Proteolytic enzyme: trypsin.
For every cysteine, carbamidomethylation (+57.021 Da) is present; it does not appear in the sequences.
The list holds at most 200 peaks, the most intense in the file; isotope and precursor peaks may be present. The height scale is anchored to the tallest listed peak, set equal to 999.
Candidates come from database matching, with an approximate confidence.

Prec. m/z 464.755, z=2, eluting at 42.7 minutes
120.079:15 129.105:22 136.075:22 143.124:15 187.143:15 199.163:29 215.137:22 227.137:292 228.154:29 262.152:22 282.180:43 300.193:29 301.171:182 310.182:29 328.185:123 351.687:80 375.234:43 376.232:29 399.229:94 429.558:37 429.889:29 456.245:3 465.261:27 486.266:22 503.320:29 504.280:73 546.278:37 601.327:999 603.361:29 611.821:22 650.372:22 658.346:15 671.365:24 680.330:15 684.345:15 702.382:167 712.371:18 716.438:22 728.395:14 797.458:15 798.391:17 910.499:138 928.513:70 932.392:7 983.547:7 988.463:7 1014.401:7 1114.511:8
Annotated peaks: 187.143 int. LT-CO; 215.137 int. LT; 227.137 b2; 262.152 y2; 300.193 a3; 301.171 y5^2+; 310.182 b3-H2O; 328.185 b3; 351.687 y6^2+; 375.234 y3; 399.229 y7-H2O^2+; 456.245 precursor-NH3^2+; 486.266 y4-H2O; 504.280 y4; 601.327 y5; 684.345 y6-H2O; 702.382 y6; 797.458 y7-H2O; 928.513 precursor
Putative peptide: (+42.01)-ALTPELSR [99%]
Modifications: acetylation on the N-terminus | Elemental formula: C40H69N11O14 | Explained intensity: 76% | Order taken from the database: A1-L2, S7-R8